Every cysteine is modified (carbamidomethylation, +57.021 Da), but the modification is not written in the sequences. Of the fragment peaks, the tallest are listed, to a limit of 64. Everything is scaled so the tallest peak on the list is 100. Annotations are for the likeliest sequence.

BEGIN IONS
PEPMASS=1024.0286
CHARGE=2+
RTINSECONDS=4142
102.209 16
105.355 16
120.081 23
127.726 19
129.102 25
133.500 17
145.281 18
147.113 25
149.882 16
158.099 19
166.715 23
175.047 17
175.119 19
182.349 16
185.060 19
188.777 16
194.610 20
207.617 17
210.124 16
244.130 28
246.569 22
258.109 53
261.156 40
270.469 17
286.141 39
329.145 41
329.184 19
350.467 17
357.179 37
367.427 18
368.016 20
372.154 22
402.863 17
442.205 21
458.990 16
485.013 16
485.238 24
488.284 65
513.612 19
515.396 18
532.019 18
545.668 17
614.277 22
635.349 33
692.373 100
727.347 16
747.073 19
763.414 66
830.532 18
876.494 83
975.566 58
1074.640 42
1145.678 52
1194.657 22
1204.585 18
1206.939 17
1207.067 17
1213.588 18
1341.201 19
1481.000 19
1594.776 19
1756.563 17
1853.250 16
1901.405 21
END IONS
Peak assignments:
147.113  y1 +K
261.156  y2 +N
488.284  y5 +GGL
635.349  y6 +F
692.373  y7 +G
763.414  y8 +A
876.494  y9 +L
975.566  y10 +V
1074.640  y11 +V
1145.678  y12 +A
286.141  b3 +LGD
357.179  b4 +A
485.238  b5 +Q
614.277  b6 +E
129.102  y1-H2O
244.130  y2-NH3
329.184  a4
258.109  int. QE
329.145  int. AQE
372.154  int. GDAQ
120.081  F immonium
Candidate sequences:
1) LGDAQEMR(cit)AVVLAGFGGLNK, 99%
Mods: citrullination on R8
Share of listed intensity explained: 54%
Species: Homo sapiens
Measured neutral mass: 2046.043 Da
Order taken from the database: L1-D3, M7-R8, G16-L18

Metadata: Sample organism: Homo sapiens. Recorded for this sample: clinical group: histologically normal; time: adult; material: retina; extract: SDS-PAGE gel protein fractionation; method: gel fractionation, LTQ Orbitrap Velos; fraction: 16. For digestion, trypsin was used. Precursors were fragmented using HCD.